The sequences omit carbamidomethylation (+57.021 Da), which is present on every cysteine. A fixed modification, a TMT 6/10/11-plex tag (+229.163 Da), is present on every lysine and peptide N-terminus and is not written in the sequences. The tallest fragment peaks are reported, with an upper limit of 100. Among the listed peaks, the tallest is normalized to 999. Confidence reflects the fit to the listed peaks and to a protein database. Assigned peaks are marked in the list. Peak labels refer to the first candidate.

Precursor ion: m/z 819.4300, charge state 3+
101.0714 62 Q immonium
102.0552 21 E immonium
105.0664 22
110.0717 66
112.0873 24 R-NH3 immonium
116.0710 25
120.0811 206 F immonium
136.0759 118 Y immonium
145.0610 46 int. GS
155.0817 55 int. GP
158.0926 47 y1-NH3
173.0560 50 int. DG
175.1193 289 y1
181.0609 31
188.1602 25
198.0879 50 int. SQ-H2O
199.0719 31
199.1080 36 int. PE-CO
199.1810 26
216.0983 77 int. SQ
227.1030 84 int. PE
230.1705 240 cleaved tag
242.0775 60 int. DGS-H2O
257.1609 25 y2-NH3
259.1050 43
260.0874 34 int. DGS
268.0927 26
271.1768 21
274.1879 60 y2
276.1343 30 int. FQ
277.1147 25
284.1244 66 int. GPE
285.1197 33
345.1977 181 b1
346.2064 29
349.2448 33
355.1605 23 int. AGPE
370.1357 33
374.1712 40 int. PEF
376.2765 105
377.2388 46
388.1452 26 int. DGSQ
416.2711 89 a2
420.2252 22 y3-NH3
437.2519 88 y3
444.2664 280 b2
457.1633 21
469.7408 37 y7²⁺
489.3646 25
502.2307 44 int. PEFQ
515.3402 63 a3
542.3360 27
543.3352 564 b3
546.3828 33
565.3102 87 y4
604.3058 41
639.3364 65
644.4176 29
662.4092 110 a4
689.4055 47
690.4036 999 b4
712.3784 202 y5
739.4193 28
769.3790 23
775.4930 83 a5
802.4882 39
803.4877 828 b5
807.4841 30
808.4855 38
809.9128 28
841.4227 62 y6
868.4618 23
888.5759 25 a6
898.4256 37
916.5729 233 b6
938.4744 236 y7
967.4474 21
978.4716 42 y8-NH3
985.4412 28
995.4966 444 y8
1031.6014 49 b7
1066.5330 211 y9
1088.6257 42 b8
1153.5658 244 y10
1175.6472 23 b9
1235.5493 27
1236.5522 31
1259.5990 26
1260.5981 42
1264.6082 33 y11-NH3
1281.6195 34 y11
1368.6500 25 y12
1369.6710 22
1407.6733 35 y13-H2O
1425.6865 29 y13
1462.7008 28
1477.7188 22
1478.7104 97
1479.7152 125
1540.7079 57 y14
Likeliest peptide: DVVFLIDGSQSAGPEFQYVR
Match confidence: 99%
Other candidates: none
Elemental formula: C109[13C]4H171N26[15N]O34
Error: +3.9 ppm
Matched intensity: 82%
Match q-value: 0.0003
Taxon: Homo sapiens
Measured neutral mass: 2455.268 Da
Residues whose order the peaks leave open: none

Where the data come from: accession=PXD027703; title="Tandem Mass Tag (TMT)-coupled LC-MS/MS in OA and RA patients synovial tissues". This sample is of Homo sapiens origin. Sample conditions: run type: fraction series; material: synovial tissue; mixed groups: rheumatoid arthritis pools and osteoarthritis pools; extract: high pH reversed-phase peptide fraction. The protease used was trypsin. The fragmentation method was HCD, and the measurements were made on Q Exactive.